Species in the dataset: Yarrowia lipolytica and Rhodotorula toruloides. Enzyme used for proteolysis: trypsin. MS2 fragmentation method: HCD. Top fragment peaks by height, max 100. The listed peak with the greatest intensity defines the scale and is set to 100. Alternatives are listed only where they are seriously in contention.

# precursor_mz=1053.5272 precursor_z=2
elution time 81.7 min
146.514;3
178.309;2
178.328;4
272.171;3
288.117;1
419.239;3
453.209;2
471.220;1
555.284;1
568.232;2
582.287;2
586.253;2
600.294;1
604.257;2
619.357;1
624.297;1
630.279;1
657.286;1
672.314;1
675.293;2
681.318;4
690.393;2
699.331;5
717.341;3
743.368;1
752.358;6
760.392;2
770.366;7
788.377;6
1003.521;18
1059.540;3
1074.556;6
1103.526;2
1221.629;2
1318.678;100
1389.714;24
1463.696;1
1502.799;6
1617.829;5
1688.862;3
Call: GASTTADLAPFAPSEASIFPR (near certain, 99%)
Mods: none | Monoisotopic mass: 2105.0429 Da | Error: -1.5 ppm | Share of listed intensity explained: 83% | Bonds covered: 12 of 20 | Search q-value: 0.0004 | Species: Rhodotorula toruloides | Observed mass: 2105.040 Da
Labelled peaks: y2 = 272.171, y3 = 419.239, y5 = 619.357, y6 = 690.393, y9 = 1003.521, y10 = 1074.556, y11 = 1221.629, y12 = 1318.678, y13 = 1389.714, y14 = 1502.799, y15 = 1617.829, y16 = 1688.862, b7 = 604.257, b8 = 717.341, b9 = 788.377, b12 = 1103.526, b6-18 = 471.220, b8-18 = 699.331, b9-18 = 770.366, int. TAD = 288.117